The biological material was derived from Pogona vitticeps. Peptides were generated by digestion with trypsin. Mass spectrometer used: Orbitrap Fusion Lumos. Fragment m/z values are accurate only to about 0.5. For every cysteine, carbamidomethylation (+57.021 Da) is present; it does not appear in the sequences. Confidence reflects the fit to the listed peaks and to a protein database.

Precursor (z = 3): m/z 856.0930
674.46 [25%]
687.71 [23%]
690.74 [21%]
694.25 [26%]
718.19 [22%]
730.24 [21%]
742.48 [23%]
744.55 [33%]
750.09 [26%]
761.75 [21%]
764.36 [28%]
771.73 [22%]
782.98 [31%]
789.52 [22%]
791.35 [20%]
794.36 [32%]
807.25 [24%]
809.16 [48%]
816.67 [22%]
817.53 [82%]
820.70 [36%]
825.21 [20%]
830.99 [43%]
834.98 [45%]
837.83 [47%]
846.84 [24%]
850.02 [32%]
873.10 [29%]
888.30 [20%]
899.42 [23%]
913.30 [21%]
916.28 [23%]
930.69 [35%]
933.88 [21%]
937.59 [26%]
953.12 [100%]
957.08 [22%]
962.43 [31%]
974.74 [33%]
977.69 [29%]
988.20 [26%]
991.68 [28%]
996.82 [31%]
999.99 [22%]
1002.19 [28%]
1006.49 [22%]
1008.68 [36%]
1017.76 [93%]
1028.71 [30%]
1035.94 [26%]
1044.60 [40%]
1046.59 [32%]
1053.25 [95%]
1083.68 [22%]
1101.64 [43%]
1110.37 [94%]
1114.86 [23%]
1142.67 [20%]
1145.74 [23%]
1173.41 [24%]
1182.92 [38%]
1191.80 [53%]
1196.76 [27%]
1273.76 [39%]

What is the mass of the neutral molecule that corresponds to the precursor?
2565.257 Da, obtained as 3 × (m/z − 1.00728).

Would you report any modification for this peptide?
Modifications to report: none.

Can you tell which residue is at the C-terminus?
Lysine (K)

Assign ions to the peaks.
817.53 (y7), 1046.59 (y9), 1145.74 (y10), 1273.76 (y11), 694.25 (y12^2+), 744.55 (y13^2+), 809.16 (y14^2+), 873.10 (y15^2+), 953.12 (y16^2+), 1017.76 (y17^2+), 1053.25 (y18^2+), 1110.37 (y19^2+), 1191.80 (y20^2+)

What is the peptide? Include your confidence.
ALYNAECQETIQVTKPCSPKTK (0.99)

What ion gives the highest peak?
You are looking at y16^2+ at m/z 953.12, which corresponds to the last 16 residues (CQETIQVTKPCSPKTK), charge 2+.

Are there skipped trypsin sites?
1; cleavage was missed after K20.